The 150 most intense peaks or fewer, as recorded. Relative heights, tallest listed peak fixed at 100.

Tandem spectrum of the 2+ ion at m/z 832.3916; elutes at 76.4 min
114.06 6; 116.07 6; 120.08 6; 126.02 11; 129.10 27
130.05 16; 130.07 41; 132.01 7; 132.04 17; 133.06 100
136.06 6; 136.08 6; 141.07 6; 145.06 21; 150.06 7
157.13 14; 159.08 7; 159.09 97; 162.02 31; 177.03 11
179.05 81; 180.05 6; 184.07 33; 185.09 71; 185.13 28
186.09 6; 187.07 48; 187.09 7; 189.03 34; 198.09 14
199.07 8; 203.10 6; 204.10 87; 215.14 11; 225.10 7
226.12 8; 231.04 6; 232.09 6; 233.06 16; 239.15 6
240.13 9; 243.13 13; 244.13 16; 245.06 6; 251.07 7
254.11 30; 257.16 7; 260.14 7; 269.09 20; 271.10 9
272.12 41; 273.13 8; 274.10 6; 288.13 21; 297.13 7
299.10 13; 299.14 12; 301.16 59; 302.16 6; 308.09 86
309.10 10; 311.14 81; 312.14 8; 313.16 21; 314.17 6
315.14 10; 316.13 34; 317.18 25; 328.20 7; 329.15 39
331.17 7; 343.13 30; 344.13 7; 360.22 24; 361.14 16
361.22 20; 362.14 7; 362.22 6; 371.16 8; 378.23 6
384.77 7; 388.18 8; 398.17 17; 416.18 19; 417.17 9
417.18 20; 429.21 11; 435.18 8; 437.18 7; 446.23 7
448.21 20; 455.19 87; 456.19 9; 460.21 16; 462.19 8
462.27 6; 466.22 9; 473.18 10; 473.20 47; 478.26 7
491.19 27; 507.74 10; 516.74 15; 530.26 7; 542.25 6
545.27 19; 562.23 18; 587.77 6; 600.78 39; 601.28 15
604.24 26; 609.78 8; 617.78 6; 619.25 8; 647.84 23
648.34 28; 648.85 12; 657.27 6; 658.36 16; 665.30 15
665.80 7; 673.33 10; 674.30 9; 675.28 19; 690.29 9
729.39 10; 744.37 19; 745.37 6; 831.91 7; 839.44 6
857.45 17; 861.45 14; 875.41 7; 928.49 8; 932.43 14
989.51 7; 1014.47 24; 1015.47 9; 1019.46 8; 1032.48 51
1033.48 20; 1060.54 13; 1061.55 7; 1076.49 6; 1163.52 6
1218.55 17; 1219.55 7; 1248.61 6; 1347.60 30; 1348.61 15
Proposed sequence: [+42.0106]-AASGSGMAQKTWELAN (confidence 0.99)
PTMs: acetylation on the N-terminus
Chemical formula: C70H110N20O25S
Cleavages seen: 15 of 15
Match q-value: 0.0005
Source protein: COP9 signalosome complex subunit 5 (Cops5, O35864)
Organism: Mus musculus
Precursor neutral mass: 1662.769 Da
Order not shown by the fragments: none
Peak annotations: 133.06 y1, 204.10 y2, 317.18 y3, 446.23 y4, 861.45 y7, 989.51 y8, 1060.54 y9, 1248.61 y11, 114.06 b1, 185.09 b2, 272.12 b3, 329.15 b4, 416.18 b5, 473.20 b6, 604.24 b7, 675.28 b8, 466.22 b10^2+, 1032.48 b11, 516.74 b11^2+, 1218.55 b12, 609.78 b12^2+, 1347.60 b13, 674.30 b13^2+, 186.09 y2-H2O, 187.07 y2-NH3, 254.11 b3-H2O, 311.14 b4-H2O, 398.17 b5-H2O, 455.19 b6-H2O, 657.27 b8-H2O, 1014.47 b11-H2O, 507.74 b11-H2O^2+, 600.78 b12-H2O^2+, 665.30 b13-H2O^2+, 244.13 a3, 388.18 a5, 141.07 int(AS-H2O), 145.06 int(SG), 157.13 int(LA-CO), 159.08 int(AS), 185.13 int(LA), 215.14 int(EL-CO), 232.09 int(SGS), 243.13 int(EL), 257.16 int(QK), 260.14 int(TW-CO), 288.13 int(TW), 314.17 int(ELA), 316.13 int(WE), 328.20 int(AQK), 417.18 int(TWE), 429.21 int(WEL), 530.26 int(TWEL), 545.27 int(KTWE), 159.09 imm. W, 273.13 b3 iso1, 312.14 b4-H2O iso1, 456.19 b6-H2O iso1, 601.28 b12-H2O^2+ iso1, 665.80 b13-H2O^2+ iso1, 1015.47 b11-H2O iso1, 1033.48 b11 iso1, 1061.55 y9 iso1, 1219.55 b12 iso1, 1348.61 b13 iso1

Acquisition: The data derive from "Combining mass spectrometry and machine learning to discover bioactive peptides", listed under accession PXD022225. This sample is of Mus musculus origin. The sample: material: liver; strain: C57BL/KS; genotype: Lepr db/+; health: lean control; time: age 15 weeks. The peptides under study were measured in the absence of a protease digestion step. Fragmentation | HCD.